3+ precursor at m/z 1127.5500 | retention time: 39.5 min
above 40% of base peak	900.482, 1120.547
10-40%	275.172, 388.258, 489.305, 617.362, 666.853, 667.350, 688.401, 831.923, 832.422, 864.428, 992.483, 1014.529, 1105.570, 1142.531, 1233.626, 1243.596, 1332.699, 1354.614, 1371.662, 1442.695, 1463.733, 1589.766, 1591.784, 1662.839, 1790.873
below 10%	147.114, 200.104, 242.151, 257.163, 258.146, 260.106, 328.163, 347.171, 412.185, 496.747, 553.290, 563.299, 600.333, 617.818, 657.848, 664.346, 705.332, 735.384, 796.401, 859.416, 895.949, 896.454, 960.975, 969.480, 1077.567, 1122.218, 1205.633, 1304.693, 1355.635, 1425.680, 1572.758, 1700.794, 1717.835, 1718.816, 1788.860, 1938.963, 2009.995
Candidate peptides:
#1 ARTSFTAEQLQVMQAQFAQDNNPDAQTLQK isolated at M+1 (prob. 0.90)
Mods: none | Formula: C143H227N43O50S | Source protein: LIM/homeobox protein Lhx6 (LHX6, Q9UPM6) | Location: 222-251 | Protein's organism: Homo sapiens | Measured neutral mass: 3379.628 Da (M+1 peak) | Stretches of unproven order: A1-F5, D20-N21, P23-D24
Annotation:
900.482: y8
1332.699: b12
1243.596: y11
489.305: y4
1442.695: y13
1233.626: b11
1105.570: b10
992.483: b9
688.401: y6
1463.733: b13
1371.662: y12
864.428: b8
1591.784: b14
1014.529: y9
1589.766: y14
832.422: b15^2 13C
1662.839: b15
667.350: b12^2 13C
388.258: y3
831.923: b15^2
275.172: y2
666.853: b12^2
617.362: y5
735.384: b7
553.290: b10^2
258.146: y2-NH3
796.401: b14^2
664.346: b6
969.480: b17^2
260.106: int. MQ
563.299: b5
257.163: y2-H2O
242.151: int. QL
147.114: y1
896.454: b16^2 13C
347.171: int. AQF
200.104: b4-NH3^2
328.163: int. QAQ
657.848: b12-H2O^2
1425.680: y13-NH3
1788.860: y16
600.333: y5-NH3
412.185: int. PDAQ
859.416: y15^2
895.949: b16^2
496.747: b9^2
1700.794: y15-NH3
960.975: b17-NH3^2
1717.835: y15
1205.633: a11

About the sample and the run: Sample organism: Homo sapiens. The digest was prepared with trypsin. How were the ions fragmented? By HCD.